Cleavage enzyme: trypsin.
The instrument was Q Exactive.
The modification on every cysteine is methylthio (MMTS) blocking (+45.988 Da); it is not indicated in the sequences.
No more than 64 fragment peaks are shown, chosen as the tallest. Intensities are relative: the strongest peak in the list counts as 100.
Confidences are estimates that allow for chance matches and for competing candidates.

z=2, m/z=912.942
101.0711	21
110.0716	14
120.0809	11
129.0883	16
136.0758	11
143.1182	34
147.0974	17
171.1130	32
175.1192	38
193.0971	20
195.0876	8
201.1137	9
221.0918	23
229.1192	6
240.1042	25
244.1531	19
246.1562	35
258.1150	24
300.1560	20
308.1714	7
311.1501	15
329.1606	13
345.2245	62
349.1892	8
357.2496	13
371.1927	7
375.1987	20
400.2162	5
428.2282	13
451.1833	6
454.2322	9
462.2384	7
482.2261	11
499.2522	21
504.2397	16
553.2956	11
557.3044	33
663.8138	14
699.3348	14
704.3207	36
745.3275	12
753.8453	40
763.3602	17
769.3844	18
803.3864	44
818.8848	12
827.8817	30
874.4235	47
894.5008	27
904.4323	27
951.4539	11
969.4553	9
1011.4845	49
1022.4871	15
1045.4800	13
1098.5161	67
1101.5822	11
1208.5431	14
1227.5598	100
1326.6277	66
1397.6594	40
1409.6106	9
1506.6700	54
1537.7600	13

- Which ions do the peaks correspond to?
  immonium Q at 101.0711, immonium H at 110.0716, a2 at 143.1182, b2 at 171.1130, y1 at 175.1192, int VE at 229.1192, y2 at 246.1562, b3 at 300.1560, int HAV at 308.1714, int IEQ at 371.1927, y3 at 375.1987, b5-17 at 482.2261, b5 at 499.2522, y4 at 504.2397, y12(2+) at 663.8138, y13(2+) at 699.3348, y6 at 704.3207, y14(2+) at 763.3602, y7 at 803.3864, y15-18(2+) at 818.8848, y15(2+) at 827.8817, y8 at 874.4235, precursor-17(2+) at 904.4323, b9 at 951.4539, y9 at 1011.4845, b10 at 1022.4871, y10 at 1098.5161, y11 at 1227.5598, y12 at 1326.6277, y13 at 1397.6594

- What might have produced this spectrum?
  GIEQAVESHAVAEEEAR [0.99]

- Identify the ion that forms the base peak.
  That peak, m/z 1227.5598, is y11: the last 11 residues (ESHAVAEEEAR), charge 1+.

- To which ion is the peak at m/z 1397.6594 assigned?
  What appears at m/z 1397.6594 is y13, namely the last 13 residues (AVESHAVAEEEAR), charge 1+.

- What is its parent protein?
  MICOS complex subunit MIC60 (IMMT, A0A8V0Z4N2), residues 535 to 551 (other genes whose proteins hold it: 1).